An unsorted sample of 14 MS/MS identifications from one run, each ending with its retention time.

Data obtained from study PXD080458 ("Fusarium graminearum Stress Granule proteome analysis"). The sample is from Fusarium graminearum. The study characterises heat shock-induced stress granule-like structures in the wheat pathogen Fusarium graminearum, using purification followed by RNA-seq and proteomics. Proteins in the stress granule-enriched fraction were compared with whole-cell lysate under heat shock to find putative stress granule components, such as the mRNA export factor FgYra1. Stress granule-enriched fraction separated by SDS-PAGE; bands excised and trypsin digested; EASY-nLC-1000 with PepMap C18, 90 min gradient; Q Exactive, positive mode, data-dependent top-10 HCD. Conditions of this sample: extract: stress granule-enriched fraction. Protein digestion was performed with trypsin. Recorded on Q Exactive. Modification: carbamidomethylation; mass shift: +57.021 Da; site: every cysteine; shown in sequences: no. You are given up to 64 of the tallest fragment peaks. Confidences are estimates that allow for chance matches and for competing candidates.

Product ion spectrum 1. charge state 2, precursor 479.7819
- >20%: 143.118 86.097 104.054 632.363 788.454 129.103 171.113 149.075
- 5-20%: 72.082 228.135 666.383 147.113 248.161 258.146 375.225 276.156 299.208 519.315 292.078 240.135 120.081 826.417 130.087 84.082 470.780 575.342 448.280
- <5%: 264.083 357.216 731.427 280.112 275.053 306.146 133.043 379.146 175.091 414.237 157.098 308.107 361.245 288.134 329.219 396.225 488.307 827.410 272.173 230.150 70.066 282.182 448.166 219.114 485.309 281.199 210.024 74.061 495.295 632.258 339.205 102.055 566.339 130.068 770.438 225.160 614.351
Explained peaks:
V immonium 72.082
K-NH3 immonium 84.082
L/I immonium 86.097
E immonium 102.055
y1-H2O 129.103
y1-NH3 130.087
a2 143.118
y1 147.113
int(GV) 157.098
b2 171.113
b3 228.135
y2-H2O 258.146
y2 276.156
y3-H2O 357.216
y3 375.225
prec-H2O^2 470.780
y4 488.307
y5 575.342
y6-H2O 614.351
y6 632.363
y7 731.427
y8-H2O 770.438
y8 788.454
Candidates:
  GLGVGSLVEK	0.99
Recorded at 37.3 min

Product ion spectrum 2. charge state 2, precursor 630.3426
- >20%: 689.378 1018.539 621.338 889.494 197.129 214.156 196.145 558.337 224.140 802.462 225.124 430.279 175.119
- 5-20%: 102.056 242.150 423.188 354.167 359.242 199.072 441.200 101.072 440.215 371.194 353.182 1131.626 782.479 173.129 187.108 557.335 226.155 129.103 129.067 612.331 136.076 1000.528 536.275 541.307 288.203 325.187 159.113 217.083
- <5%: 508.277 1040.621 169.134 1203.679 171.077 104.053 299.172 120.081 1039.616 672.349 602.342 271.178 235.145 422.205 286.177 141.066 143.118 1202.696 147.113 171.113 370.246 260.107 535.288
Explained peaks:
a1 101.072
E immonium 102.056
M immonium 104.053
y1 175.119
int(ES-H2O) 199.072
a2 214.156
int(ES) 217.083
b2-H2O 224.140
b2-NH3 225.124
b2 242.150
int(MQ) 260.107
y2-NH3 271.178
y2 288.203
b3-H2O 353.182
b3-NH3 354.167
y3 359.242
b3 371.194
y4 430.279
b4-H2O 440.215
b4-NH3 441.200
y5-NH3 541.307
y5 558.337
prec-H2O^2 621.338
y6-NH3 672.349
y6 689.378
y7 802.462
y8 889.494
y9-H2O 1000.528
y9 1018.539
y10 1131.626
Candidates:
  QLESIMQAALR	0.99
Apparently also in the isolation window: AGLGVSVVYGSLPKPAIEK, charge 3, m/z 629.03; its peaks: b2 129.067, y1 147.113, b4 299.172, y5 557.335, y7 782.479, y10 1039.616
Recorded at 49.2 min

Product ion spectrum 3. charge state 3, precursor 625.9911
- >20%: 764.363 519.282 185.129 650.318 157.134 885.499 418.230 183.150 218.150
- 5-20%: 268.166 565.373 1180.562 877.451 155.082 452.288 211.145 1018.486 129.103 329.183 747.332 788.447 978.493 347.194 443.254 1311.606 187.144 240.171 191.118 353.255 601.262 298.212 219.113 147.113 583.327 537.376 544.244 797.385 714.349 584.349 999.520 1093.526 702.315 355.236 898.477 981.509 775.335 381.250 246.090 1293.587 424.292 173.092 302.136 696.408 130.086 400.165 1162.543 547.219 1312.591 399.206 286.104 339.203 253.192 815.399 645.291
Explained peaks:
y1-H2O 129.103
y1-NH3 130.086
y1 147.113
int(GP) 155.082
a2 157.134
int(TA) 173.092
int(PI-CO) 183.150
b2 185.129
int(PI) 211.145
y2 218.150
int(NM) 246.090
int(IGP) 268.166
b3 298.212
int(TAE) 302.136
y3-H2O 329.183
int(AIGP) 339.203
y3 347.194
b4 355.236
int(IGPI) 381.250
int(GPIM) 399.206
y4 418.230
a5 424.292
b5 452.288
y5 519.282
a6 537.376
int(PIMSD) 544.244
b6 565.373
int(PIMSDT) 645.291
y6 650.318
b7 696.408
y7-NH3 747.332
y7 764.363
y8 877.451
b9 898.477
y9 978.493
b10-H2O 981.509
b10 999.520
y10 1093.526
y11-H2O 1162.543
y11 1180.562
y12-H2O 1293.587
y12 1311.606
Candidates:
  LAIGPIMSDTINMTAEAK	0.99
Recorded at 57.0 min

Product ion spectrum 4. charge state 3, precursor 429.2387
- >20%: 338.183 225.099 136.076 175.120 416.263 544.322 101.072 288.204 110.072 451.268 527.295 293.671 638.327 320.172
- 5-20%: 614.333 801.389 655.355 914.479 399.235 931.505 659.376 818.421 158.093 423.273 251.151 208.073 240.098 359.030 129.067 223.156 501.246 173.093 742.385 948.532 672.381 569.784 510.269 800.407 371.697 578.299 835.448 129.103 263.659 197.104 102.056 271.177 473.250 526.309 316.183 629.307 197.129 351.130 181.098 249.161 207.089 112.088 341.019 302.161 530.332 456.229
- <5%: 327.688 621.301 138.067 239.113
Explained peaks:
Q immonium 101.072
H immonium 110.072
R-NH3 immonium 112.088
Y immonium 136.076
y1-NH3 158.093
y1 175.120
int(SH-CO) 197.104
int(SH-H2O) 207.089
int(HI-CO) 223.156
int(SH) 225.099
int(HI) 251.151
y2-NH3 271.177
y2 288.204
b3-H2O 320.172
b3 338.183
b6^2 371.697
y3-NH3 399.235
y3 416.263
a4 423.273
b4 451.268
int(SHIY) 501.246
y4-H2O 526.309
y4-NH3 527.295
y4 544.322
y9-NH3^2 578.299
b5 614.333
y5-NH3 655.355
y5 672.381
b6 742.385
y6-NH3 818.421
y6 835.448
y7-NH3 931.505
y7 948.532
Candidates:
  LSHIYQQQLR	0.99
Recorded at 23.8 min

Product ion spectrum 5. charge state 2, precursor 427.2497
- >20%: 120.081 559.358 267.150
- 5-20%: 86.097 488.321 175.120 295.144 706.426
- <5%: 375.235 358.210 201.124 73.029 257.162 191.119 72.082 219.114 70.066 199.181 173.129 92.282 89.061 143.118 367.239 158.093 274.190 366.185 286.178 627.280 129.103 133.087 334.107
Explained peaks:
V immonium 72.082
L/I immonium 86.097
F immonium 120.081
y1-NH3 158.093
int(TV-CO) 173.129
y1 175.120
int(FA-CO) 191.119
int(TV) 201.124
int(FA) 219.114
y2-NH3 257.162
a2 267.150
y2 274.190
int(ALT) 286.178
b2 295.144
y3-NH3 358.210
b3 366.185
y3 375.235
y4 488.321
y5 559.358
y6 706.426
Candidates:
  FFALTVR	0.99
Recorded at 46.2 min

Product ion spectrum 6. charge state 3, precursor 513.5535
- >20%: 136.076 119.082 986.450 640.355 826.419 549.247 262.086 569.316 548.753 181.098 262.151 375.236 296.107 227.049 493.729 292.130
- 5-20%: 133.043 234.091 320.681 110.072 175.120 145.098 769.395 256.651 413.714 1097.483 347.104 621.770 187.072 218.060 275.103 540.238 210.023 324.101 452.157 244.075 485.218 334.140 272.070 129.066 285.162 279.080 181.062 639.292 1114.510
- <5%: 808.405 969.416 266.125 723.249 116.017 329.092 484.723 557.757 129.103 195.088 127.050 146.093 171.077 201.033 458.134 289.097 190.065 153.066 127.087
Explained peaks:
H immonium 110.072
int(AG) 129.066
C(cam) immonium 133.043
Y immonium 136.076
y1 175.120
int(GE) 187.072
int(CG-CO) 190.065
int(GH) 195.088
int(CG) 218.060
a2 234.091
b2-H2O 244.075
y4^2 256.651
b2 262.086
y2 262.151
int(AGH) 266.125
y5^2 285.162
int(QC) 289.097
int(YQ) 292.130
int(CY-CO) 296.107
y6^2 320.681
int(CY) 324.101
int(CGE-H2O) 329.092
int(CGE) 347.104
y3 375.236
y8^2 413.714
int(CYQ) 452.157
y9-H2O^2 484.723
y9-NH3^2 485.218
y9^2 493.729
y10-H2O^2 548.753
y10-NH3^2 549.247
y10^2 557.757
y5 569.316
y11^2 639.292
y6 640.355
y7 769.395
y8-H2O 808.405
y8 826.419
y9-NH3 969.416
y9 986.450
y10-NH3 1097.483
y10 1114.510
Candidates:
  TCYQCGEAGHISR	0.99
Recorded at 16.9 min

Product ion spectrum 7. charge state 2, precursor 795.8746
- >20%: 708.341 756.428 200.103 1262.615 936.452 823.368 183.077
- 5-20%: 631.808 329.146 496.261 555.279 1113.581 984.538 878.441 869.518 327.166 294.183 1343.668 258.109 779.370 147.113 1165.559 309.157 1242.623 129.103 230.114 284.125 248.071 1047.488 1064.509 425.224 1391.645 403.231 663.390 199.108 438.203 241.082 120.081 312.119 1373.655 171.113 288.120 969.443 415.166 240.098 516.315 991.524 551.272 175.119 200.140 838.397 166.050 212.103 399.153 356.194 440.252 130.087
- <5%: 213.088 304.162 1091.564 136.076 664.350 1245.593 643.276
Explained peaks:
F immonium 120.081
y1-H2O 129.103
y1-NH3 130.087
y1 147.113
int(PT-CO) 171.113
b2-NH3 183.077
int(PT) 199.108
b2 200.103
int(TQ-H2O) 212.103
int(DP) 213.088
int(TQ) 230.114
int(QE-H2O) 240.098
int(QE) 258.109
int(PDA) 284.125
y2 294.183
int(PTQ-H2O) 309.157
b3-NH3 312.119
int(PTQ) 327.166
b3 329.146
int(DPDA) 399.153
int(PDAM) 415.166
y3 425.224
int(PTQL) 440.252
y4 496.261
int(PTQLD) 555.279
y11^2 631.808
y6 708.341
y7 823.368
y8 936.452
y9-NH3 1047.488
y9 1064.509
y10 1165.559
y11-NH3 1245.593
y11 1262.615
y12-H2O 1373.655
y12 1391.645
Candidates:
  AQEPTQLDPDAMFK	0.99
Recorded at 45.3 min

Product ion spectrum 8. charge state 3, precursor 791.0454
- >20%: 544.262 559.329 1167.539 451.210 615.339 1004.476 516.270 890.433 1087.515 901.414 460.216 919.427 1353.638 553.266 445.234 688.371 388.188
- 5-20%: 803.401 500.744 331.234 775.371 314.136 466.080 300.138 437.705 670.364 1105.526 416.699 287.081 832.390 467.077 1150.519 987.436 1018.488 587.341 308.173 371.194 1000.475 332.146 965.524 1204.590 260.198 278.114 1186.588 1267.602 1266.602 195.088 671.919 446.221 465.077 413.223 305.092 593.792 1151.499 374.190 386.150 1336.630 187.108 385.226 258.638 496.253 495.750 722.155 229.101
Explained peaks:
int(SV) 187.108
b2 195.088
int(PM) 229.101
b5^2 258.638
y2 260.198
int(YN) 278.114
int(CGS-H2O) 287.081
int(PMA) 300.138
int(CGS) 305.092
b6^2 308.173
b3-H2O 314.136
y3 331.234
b3 332.146
b7^2 388.188
int(PMAL) 413.223
b8^2 416.699
b4 445.234
b9-H2O^2 451.210
b9^2 460.216
b10-H2O^2 500.744
b5 516.270
b11-H2O^2 544.262
b11^2 553.266
y5 559.329
a6 587.341
b12-H2O^2 593.792
b6 615.339
y6-H2O 670.364
y6 688.371
b7 775.371
y7 803.401
b8 832.390
y8 890.433
b9-H2O 901.414
b9 919.427
b10-H2O 1000.475
y9 1004.476
b10 1018.488
b11-H2O 1087.515
b11 1105.526
y10-NH3 1150.519
y10 1167.539
b12-H2O 1186.588
b12 1204.590
y11 1266.602
y11 iso1 1267.602
y12 1353.638
Candidates:
  HGHIAVCGSVSVYNSDEPMALK	0.99
Recorded at 36.6 min

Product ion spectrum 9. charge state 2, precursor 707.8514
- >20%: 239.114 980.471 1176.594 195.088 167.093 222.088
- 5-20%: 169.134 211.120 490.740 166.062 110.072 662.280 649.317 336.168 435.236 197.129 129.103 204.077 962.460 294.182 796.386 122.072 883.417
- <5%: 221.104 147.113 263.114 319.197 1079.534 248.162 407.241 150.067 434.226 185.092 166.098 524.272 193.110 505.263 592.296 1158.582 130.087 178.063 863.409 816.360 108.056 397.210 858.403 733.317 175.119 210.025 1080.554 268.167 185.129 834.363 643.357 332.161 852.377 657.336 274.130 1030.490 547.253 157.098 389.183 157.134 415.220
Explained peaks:
H immonium 110.072
y1-H2O 129.103
y1-NH3 130.087
y1 147.113
int(PS-CO) 157.098
int(PV-CO) 169.134
int(PS) 185.092
int(PV) 197.129
a2 211.120
b2-H2O 221.104
b2 239.114
y2 248.162
int(PVP) 294.182
y3 319.197
int(PSF) 332.161
b3 336.168
int(PSFG) 389.183
a4 407.241
y4 434.226
b4 435.236
y10^2 490.740
y5 505.263
int(PSFGSA) 547.253
y6 592.296
y7 649.317
y13^2 657.336
y8 796.386
y9 883.417
y10-H2O 962.460
y10 980.471
y11 1079.534
y12-H2O 1158.582
y12 1176.594
Candidates:
  THPVPSFGSADATK	0.99
Recorded at 25.5 min

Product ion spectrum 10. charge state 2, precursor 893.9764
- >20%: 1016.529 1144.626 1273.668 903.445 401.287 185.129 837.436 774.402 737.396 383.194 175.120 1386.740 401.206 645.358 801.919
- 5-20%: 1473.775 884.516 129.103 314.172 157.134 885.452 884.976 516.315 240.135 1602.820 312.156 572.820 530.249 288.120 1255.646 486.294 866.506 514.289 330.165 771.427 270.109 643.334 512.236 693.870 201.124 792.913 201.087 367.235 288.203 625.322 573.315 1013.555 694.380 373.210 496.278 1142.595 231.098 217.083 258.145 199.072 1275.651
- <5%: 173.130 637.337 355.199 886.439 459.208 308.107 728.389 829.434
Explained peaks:
a2 157.134
int(SL-CO) 173.130
y1 175.120
b2 185.129
int(ES-H2O) 199.072
int(AE) 201.087
int(SL) 201.124
int(ES) 217.083
int(EK-H2O) 240.135
int(EK) 258.145
int(AES-H2O) 270.109
int(AES) 288.120
y2 288.203
int(ESL-H2O) 312.156
b3 314.172
int(ESL) 330.165
a4 373.210
b4-H2O 383.194
b4 401.206
y3 401.287
int(ESLE) 459.208
a5 486.294
b5-H2O 496.278
b5 514.289
y4 516.315
y9^2 572.820
b6-H2O 625.322
y10^2 637.337
b6 643.334
y5 645.358
y12-H2O^2 728.389
y12^2 737.396
b7 771.427
y6 774.402
y13-H2O^2 792.913
y13^2 801.919
y14^2 837.436
b8-H2O 866.506
b8 884.516
prec-H2O^2 884.976
y7 903.445
b9 1013.555
y8 1016.529
b10 1142.595
y9 1144.626
y10-H2O 1255.646
y10 1273.668
y11 1386.740
y12 1473.775
y13 1602.820
Candidates:
  IAESLEKLEEEDLLR	0.99
Recorded at 48.0 min

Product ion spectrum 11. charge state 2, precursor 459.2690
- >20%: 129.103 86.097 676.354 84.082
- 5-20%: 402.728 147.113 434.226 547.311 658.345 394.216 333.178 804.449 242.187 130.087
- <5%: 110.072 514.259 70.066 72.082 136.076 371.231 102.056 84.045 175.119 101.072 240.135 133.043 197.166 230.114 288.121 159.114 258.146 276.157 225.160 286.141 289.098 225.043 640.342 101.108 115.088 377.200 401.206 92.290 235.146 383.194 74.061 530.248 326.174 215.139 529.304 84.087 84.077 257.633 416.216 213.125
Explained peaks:
T immonium 74.061
E-H2O immonium 84.045
K-NH3 immonium 84.082
L/I immonium 86.097
K immonium 101.108
E immonium 102.056
y1-H2O 129.103
y1-NH3 130.087
y1 147.113
int(LT) 215.139
b2-NH3 225.160
b2 242.187
y2-H2O 258.146
y2 276.157
int(TGE) 288.121
y3 333.178
b3 371.231
y7-NH3^2 394.216
int(ELTG) 401.206
y7^2 402.728
y4-H2O 416.216
y4 434.226
y5-H2O 529.304
y5 547.311
y6-H2O 658.345
y6 676.354
y7 804.449
Candidates:
  LKELTGEK	0.99
Recorded at 14.6 min

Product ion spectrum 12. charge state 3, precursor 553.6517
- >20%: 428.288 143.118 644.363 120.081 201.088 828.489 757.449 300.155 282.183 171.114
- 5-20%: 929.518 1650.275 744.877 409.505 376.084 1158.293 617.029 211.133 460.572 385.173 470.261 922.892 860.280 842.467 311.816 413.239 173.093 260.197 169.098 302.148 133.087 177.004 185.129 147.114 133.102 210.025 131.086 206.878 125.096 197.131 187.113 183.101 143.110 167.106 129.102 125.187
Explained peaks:
F immonium 120.081
y1-H2O 129.102
a2 143.118
y1 147.114
int(PA) 169.098
b2 171.114
int(TA) 173.093
int(IA) 185.129
int(AE) 201.088
y2 260.197
int(PAI) 282.183
int(AEV) 300.155
int(TDPA) 385.173
int(IAEV) 413.239
y4 428.288
b5 470.261
y6 644.363
y7 757.449
y8 828.489
y9 929.518
Candidates:
  GIAEVIFTALTDPAIK	0.99
Recorded at 77.3 min

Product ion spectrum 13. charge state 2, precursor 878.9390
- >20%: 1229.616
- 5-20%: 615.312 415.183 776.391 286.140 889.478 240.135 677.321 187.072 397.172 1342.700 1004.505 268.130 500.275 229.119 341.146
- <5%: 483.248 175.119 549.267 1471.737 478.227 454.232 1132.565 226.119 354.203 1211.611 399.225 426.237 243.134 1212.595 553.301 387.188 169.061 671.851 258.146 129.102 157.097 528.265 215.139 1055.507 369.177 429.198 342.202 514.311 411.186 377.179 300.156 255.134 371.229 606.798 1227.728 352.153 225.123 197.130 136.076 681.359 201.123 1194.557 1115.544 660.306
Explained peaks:
int(GV-CO) 129.102
int(GV) 157.097
b2-H2O 169.061
y1 175.119
b2 187.072
int(VE-CO) 201.123
int(EL-CO) 215.139
int(EL-H2O) 225.123
int(PQ) 226.119
int(VE) 229.119
int(EL) 243.134
a3 258.146
b3-H2O 268.130
b3 286.140
int(PQD) 341.146
int(VEL) 342.202
y3 377.179
a4 387.188
b4-H2O 397.172
int(GVEL) 399.225
b4 415.183
int(LPQD) 454.232
y4 478.227
a5 500.275
b5 528.265
y5 549.267
int(PQDIV) 553.301
y11-NH3^2 606.798
y11^2 615.312
y12^2 671.851
y6 677.321
int(PQDIVQ) 681.359
y7 776.391
y8 889.478
y9 1004.505
y10-NH3 1115.544
y10 1132.565
y11-H2O 1211.611
y11-NH3 1212.595
y11 1229.616
y12 1342.700
y13 1471.737
Candidates:
  EGVELPQDIVQATSDR	0.99
Recorded at 47.3 min

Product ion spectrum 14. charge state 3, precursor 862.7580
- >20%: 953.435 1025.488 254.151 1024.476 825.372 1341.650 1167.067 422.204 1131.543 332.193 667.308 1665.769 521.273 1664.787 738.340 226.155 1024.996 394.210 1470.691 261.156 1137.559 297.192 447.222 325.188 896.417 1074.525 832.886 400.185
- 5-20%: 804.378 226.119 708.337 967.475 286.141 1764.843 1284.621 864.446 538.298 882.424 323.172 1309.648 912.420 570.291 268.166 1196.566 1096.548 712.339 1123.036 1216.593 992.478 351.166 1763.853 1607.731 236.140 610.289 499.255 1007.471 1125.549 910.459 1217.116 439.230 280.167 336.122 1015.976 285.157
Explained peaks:
a3 226.155
b3-H2O 236.140
b3 254.151
y2 261.156
int(PVA) 268.166
int(VAN) 285.157
int(VDA) 286.141
a4 297.192
b4 325.188
y3 332.193
int(GYD) 336.122
int(ANVD) 400.185
b5-NH3 422.204
b5 439.230
y4 447.222
b6-NH3 521.273
b6 538.298
y5 610.289
y6 667.308
y7 738.340
y16^2 804.378
y8 825.372
y17^2 832.886
y18^2 882.424
y9 896.417
y10 953.435
y20^2 967.475
y21-H2O^2 1015.976
y11 1024.476
y21^2 1024.996
y11 iso1 1025.488
y22^2 1074.525
y23-NH3^2 1123.036
y23^2 1131.543
y12 1137.559
y24^2 1167.067
y25^2 1216.593
y13 1284.621
y14 1341.650
y15 1470.691
y16 1607.731
y17 1664.787
y18 1763.853
y18 iso1 1764.843
Candidates:
  GPVANVDAVVGHEGFLAGASAGYDANK	0.99
Recorded at 48.2 min